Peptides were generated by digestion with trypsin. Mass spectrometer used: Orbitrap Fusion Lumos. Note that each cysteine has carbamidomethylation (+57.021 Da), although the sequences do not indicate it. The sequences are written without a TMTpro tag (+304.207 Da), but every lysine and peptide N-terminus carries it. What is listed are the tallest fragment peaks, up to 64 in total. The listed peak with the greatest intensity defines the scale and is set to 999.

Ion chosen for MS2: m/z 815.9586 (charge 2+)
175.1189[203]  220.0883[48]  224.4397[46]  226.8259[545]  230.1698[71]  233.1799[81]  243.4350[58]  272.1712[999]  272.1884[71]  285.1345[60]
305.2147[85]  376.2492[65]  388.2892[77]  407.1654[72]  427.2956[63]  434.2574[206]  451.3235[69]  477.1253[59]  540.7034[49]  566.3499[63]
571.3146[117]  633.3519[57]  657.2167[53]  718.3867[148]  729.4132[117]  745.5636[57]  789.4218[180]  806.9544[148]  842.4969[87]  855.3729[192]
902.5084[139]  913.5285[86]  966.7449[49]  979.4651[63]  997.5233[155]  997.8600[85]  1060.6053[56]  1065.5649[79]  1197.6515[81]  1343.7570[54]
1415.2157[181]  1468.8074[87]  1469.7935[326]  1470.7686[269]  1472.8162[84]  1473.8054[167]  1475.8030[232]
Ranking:
1. EHFAIYKD [99%]
Modified residues: only the fixed ones
Chemical formula: C64[13C]14H117N13[15N]4O20
Calculated mass: 1629.9012 Da
Error: +0.9 ppm
Matched intensity: 25%
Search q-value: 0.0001
Stretches of unproven order: K7-D8
Fragment matches:
175.1189[203][none]  220.0883[48][none]  224.4397[46][none]  226.8259[545][none]  230.1698[71][none]  233.1799[81][none]  243.4350[58][none]  272.1712[999][none]  272.1884[71][none]  285.1345[60][none]
305.2147[85][whole tag]  376.2492[65][none]  388.2892[77][none]  407.1654[72][none]  427.2956[63][none]  434.2574[206][b1]  451.3235[69][none]  477.1253[59][none]  540.7034[49][none]  566.3499[63][y2]
571.3146[117][b2]  633.3519[57][none]  657.2167[53][none]  718.3867[148][b3]  729.4132[117][y3]  745.5636[57][none]  789.4218[180][b4]  806.9544[148][parent-H2O++]  842.4969[87][y4]  855.3729[192][none]
902.5084[139][b5]  913.5285[86][y5]  966.7449[49][none]  979.4651[63][none]  997.5233[155][none]  997.8600[85][none]  1060.6053[56][y6]  1065.5649[79][b6]  1197.6515[81][y7]  1343.7570[54][none]
1415.2157[181][none]  1468.8074[87][none]  1469.7935[326][none]  1470.7686[269][none]  1472.8162[84][none]  1473.8054[167][none]  1475.8030[232][none]